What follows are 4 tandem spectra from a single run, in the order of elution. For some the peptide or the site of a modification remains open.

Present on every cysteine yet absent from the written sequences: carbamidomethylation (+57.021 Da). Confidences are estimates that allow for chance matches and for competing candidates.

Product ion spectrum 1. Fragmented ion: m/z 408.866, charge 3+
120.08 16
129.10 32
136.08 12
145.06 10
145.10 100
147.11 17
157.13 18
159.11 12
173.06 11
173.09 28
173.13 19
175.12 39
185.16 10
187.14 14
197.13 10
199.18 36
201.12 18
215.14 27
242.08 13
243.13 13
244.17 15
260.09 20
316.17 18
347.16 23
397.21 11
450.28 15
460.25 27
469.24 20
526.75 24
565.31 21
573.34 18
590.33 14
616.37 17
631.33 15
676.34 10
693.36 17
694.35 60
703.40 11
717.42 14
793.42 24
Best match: TADGSVEDFKR [firm]
Peak labels: 175.12 [y1] | 450.28 [y3] | 565.31 [y4] | 694.35 [y5] | 793.42 [y6] | 397.21 [y6 2+] | 469.24 [y8 2+] | 526.75 [y9 2+] | 173.09 [b2] | 676.34 [y5-H2O] | 145.10 [a2] | 145.06 [internal-GS] | 173.06 [internal-DG] | 242.08 [internal-DGS-H2O] | 260.09 [internal-DGS] | 120.08 [imm F]

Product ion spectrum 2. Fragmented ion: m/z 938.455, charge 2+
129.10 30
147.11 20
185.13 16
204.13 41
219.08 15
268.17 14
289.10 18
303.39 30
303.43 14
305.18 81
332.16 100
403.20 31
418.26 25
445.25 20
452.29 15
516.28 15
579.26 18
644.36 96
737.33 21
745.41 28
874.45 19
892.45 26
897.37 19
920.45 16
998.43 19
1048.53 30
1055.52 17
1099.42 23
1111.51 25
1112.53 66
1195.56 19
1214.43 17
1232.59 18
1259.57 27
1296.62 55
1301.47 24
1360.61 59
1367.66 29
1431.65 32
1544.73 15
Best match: IAM[Oxidation]LATMGYM[Dioxidation]TPEITGK [tentative] or IAM[Oxidation]LATM[Dioxidation]GYMTPEITGK [speculative]
The doubt is over which residue is modified.
Peak labels (best match): 147.11 [y1] | 204.13 [y2] | 305.18 [y3] | 418.26 [y4] | 644.36 [y6] | 745.41 [y7] | 1259.57 [y11] | 1360.61 [y12] | 1431.65 [y13] | 1544.73 [y14] | 185.13 [b2] | 332.16 [b3] | 445.25 [b4] | 516.28 [b5] | 129.10 [y1-H2O] | 268.17 [b3-CH4SO] | 219.08 [internal-AM[Oxidation]] | 403.20 [internal-AM[Oxidation]LA]

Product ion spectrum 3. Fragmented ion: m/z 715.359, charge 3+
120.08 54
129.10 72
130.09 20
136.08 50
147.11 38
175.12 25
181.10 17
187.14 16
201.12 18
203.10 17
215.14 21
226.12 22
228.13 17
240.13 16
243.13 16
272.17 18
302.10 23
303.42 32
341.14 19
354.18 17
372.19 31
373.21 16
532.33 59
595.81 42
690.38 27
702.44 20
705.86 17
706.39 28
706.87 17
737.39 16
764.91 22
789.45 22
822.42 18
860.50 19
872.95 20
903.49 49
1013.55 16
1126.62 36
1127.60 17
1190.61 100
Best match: GGN[Deamidated]GLTDGPALPENLDTVM[Oxidation]KK [fair]
Peak labels: 147.11 [y1] | 737.39 [y6] | 1190.61 [y10] | 595.81 [y10 2+] | 764.91 [y14 2+] | 822.42 [y15 2+] | 872.95 [y16 2+] | 129.10 [y1-H2O] | 130.09 [y1-NH3] | 1126.62 [y10-CH4SO] | 226.12 [internal-GPA] | 341.14 [internal-PEN]

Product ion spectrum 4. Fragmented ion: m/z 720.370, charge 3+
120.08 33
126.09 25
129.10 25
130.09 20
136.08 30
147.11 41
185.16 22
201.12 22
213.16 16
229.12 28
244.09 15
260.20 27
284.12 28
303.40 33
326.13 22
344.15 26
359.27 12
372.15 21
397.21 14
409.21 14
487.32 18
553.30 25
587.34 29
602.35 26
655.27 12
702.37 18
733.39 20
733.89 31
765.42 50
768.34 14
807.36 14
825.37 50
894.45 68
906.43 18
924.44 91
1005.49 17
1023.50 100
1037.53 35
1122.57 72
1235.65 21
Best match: no confident match

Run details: The peptides come from proteins digested with trypsin. Peptide fragmentation: HCD.